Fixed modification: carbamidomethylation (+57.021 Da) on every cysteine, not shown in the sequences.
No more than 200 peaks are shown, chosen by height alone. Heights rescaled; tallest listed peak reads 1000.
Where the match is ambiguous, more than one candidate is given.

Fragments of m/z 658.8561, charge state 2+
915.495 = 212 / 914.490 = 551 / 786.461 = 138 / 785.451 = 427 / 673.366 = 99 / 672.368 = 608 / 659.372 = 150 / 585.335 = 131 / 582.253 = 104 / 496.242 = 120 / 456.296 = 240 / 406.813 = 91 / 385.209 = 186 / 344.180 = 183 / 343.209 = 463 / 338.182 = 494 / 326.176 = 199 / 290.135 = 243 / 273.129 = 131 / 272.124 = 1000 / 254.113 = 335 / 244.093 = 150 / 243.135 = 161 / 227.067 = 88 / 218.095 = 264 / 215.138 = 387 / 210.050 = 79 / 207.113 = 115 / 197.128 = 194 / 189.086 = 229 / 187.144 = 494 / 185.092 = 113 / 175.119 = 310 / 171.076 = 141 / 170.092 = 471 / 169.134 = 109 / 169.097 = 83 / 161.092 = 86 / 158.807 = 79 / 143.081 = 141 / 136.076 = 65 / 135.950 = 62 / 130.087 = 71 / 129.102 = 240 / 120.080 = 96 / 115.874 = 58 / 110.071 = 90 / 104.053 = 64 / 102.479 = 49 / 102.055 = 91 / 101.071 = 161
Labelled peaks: nothing assigned
Sequence: unassigned
Measured neutral mass: 1315.698 Da

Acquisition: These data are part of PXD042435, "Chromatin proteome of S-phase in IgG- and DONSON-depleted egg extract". Organism(s): Xenopus laevis. Conditions of this sample: material: egg extract replicating chromatin; fraction: band 04. The sample was digested using trypsin. The mass spectrometer was Orbitrap Fusion Lumos.